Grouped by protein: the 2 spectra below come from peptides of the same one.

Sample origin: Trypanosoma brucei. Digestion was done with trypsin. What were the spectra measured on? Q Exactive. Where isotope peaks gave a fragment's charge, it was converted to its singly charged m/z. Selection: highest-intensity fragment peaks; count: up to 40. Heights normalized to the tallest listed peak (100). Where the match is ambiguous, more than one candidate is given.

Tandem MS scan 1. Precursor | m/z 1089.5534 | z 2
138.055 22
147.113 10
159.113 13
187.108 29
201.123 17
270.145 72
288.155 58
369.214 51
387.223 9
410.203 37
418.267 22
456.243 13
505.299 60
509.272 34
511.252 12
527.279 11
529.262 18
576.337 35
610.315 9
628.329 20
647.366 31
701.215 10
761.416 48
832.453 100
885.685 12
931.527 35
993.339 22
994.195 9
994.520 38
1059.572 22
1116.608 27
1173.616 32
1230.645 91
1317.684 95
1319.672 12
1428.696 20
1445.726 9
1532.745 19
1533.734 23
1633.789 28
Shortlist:
- SVTVSATSQSGGGGAVANAASGTIK - 99%
Peaks accounted for:
  147.113 y1
  159.113 a2
  187.108 b2
  201.123 int(VT)
  270.145 b3-H2O
  288.155 b3
  369.214 b4-H2O
  387.223 b4
  418.267 y4
  456.243 b5-H2O
  505.299 y5
  527.279 b6-H2O
  576.337 y6
  628.329 b7-H2O
  647.366 y7
  761.416 y8
  832.453 y9
  931.527 y10
  1059.572 y12
  1116.608 y13
  1173.616 y14
  1230.645 y15
  1317.684 y16
  1428.696 y17-NH3
  1445.726 y17
  1532.745 y18
  1633.789 y19

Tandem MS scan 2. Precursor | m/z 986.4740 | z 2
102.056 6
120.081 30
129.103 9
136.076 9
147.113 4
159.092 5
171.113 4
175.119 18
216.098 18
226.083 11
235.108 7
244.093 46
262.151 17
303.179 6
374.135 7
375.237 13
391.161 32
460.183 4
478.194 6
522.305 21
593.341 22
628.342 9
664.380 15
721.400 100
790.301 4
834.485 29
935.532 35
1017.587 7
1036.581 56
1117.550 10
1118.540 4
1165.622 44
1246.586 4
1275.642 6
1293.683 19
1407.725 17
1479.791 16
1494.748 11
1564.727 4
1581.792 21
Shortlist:
- NEFSSNQETTIGAAFLSR - 99%
Peaks accounted for:
  102.056 immonium E
  120.081 immonium F
  171.113 int(IG)
  175.119 y1
  216.098 a2
  226.083 b2-H2O
  235.108 int(FS)
  244.093 b2
  262.151 y2
  374.135 b3-NH3
  375.237 y3
  391.161 b3
  460.183 b4-H2O
  478.194 b4
  522.305 y4
  593.341 y5
  664.380 y6
  721.400 y7
  790.301 b7-NH3
  834.485 y8
  935.532 y9
  1036.581 y10
  1165.622 y11
  1293.683 y12
  1407.725 y13
  1494.748 y14
  1581.792 y15

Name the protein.
Ras-related protein rab-5 (Tb10.389.0550, Q388V0).

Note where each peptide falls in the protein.
NEFSSNQETTIGAAFLSR (38-55), SVTVSATSQSGGGGAVANAASGTIK (56-80).

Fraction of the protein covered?
Covered: 43 of 230 residues = 19%.